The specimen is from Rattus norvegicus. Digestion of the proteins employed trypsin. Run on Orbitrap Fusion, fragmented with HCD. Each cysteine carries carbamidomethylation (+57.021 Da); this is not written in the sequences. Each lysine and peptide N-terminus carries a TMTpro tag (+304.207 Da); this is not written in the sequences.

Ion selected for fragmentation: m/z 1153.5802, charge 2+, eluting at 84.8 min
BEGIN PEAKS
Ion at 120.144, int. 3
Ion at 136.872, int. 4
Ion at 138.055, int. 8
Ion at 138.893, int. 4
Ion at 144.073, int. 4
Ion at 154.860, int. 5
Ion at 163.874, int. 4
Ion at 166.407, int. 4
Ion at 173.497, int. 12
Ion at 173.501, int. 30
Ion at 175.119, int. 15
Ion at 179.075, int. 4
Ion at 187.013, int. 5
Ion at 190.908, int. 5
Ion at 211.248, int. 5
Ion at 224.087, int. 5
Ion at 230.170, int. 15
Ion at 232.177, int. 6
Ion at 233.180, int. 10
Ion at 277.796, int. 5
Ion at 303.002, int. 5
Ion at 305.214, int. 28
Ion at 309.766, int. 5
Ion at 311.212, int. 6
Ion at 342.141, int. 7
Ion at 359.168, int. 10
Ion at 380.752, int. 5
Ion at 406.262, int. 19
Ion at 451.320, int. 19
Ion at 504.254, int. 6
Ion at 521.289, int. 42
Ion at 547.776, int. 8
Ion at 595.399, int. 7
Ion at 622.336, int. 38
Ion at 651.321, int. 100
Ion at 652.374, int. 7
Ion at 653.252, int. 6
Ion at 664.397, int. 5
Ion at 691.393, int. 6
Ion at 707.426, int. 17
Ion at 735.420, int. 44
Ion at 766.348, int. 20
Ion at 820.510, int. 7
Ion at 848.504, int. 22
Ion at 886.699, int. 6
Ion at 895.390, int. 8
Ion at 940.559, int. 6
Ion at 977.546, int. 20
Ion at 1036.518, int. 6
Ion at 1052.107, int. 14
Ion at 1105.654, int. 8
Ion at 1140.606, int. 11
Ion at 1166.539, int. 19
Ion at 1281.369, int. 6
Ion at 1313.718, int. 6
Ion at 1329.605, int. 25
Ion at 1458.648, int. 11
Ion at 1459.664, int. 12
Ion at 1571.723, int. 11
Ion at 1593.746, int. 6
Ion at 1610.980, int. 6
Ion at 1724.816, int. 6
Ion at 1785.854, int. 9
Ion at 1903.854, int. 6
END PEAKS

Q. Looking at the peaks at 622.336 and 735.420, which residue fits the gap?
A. gap=113.084; residue=leucine or isoleucine (L/I); residue mass=113.084

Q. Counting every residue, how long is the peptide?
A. It contains 17 residues.

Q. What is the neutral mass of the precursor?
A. Subtract 1.00728 from the m/z and multiply the result by 2: 2305.146 Da.

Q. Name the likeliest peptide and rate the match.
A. {"TDTLIEYASLEDFQNSR": "near certain"}

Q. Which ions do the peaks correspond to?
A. y1 at 175.119; tag ion at 305.214; y3-NH3 at 359.168; b1 at 406.262; y4 at 504.254; b2 at 521.289; b3 at 622.336; y5 at 651.321; a4 at 707.426; b4 at 735.420; y6 at 766.348; a5 at 820.510; b5 at 848.504; y7 at 895.390; b6 at 977.546; b7 at 1140.606; y10 at 1166.539; y11 at 1329.605; y12 at 1458.648; y12 iso1 at 1459.664; y13 at 1571.723; y15 at 1785.854

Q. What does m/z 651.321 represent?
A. m/z 651.321 corresponds to y5, i.e. the last 5 residues (FQNSR), charge 1+.

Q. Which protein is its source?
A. Adhesion G protein-coupled receptor L2 (Adgrl2, O88923), residues 184 to 200; the same sequence is also encoded elsewhere (other genes: 1).

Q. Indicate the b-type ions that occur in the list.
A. b1, b2, b3, b4, b5, b6 and b7.

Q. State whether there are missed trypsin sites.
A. Count: 0.